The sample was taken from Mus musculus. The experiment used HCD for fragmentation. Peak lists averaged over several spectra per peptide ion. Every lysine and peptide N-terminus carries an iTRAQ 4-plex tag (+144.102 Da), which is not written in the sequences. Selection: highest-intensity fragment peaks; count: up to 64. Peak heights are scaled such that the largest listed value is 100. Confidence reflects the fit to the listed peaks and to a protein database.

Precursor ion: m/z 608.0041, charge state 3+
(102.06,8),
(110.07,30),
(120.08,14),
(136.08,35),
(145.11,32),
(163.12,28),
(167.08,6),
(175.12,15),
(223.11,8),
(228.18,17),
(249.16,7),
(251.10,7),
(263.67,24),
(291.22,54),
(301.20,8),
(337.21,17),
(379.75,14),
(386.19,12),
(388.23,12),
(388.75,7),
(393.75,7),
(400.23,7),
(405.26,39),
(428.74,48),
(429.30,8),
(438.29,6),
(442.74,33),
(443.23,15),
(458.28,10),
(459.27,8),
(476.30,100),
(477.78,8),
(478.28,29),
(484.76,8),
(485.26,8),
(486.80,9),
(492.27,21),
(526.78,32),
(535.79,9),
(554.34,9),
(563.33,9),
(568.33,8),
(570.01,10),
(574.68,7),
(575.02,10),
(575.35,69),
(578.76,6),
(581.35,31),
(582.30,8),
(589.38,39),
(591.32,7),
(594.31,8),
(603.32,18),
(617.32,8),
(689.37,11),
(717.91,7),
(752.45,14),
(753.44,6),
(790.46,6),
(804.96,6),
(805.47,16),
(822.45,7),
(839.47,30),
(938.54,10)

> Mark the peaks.
y1 +K (291.22); y2 +N (405.26); y3 +A (476.30); y4 +I (589.38); y5 +Y (752.45); y6 +S (839.47); y7 +V (938.54); y9^3 +FL (400.23); b4^2 (386.19); b5^2 +L (442.74); b6^2 +V (492.27); b7^2 +S (535.79); b8^2 +Y (617.32); y3-H2O (458.28); y3-NH3 (459.27); y6-NH3 (822.45); b3-H3PO4^2 (263.67); b4-H3PO4^2 (337.21); b5-H3PO4^2 (393.75); b7-H3PO4^2 (486.80); b7-H2O^2 (526.78); b8-H3PO4^2 (568.33); parent-H3PO4^3 (575.35); internal SY-CO (223.11); internal SY (251.10); imm(F) (120.08); imm(Y) (136.08); cleaved tag (145.11); b5^2 M+1 (443.23)

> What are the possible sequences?
RRS[+79.9663]FLVSYIANK
Chance of being right: 99%